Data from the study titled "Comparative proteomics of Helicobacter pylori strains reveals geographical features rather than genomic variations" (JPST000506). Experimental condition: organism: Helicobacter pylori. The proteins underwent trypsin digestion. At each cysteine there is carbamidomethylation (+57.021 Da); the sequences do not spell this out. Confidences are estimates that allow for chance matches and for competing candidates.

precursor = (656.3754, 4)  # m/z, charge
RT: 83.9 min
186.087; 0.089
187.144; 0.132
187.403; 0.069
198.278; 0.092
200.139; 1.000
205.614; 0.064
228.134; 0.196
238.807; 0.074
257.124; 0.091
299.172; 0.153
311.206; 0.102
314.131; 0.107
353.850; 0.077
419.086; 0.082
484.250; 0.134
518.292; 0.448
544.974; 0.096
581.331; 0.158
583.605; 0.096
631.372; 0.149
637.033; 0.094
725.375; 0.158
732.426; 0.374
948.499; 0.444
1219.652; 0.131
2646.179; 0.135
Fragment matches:
200.139 → a(2)
518.292 → y(4)
948.499 → y(8)
732.426 → y(6)
228.134 → b(2)
299.172 → b(3)
631.372 → y(5)
484.250 → b(5)
1219.652 → y(11)
257.124 → ANA internal
186.087 → AN internal
Rank 1: NIANAILIKPNQIGTISETLETIR (90%)
PTMs: none
Elemental formula: C115H200N32O37
Calculated monoisotopic mass: 2621.4752 Da
Matched intensity: 68%
Cleavages seen: 8 of 23
Organism: Helicobacter pylori
Residues the ladder does not order: N1-I2, N4-A5, I6-I13, G14-I16, S17-E18, E21-R24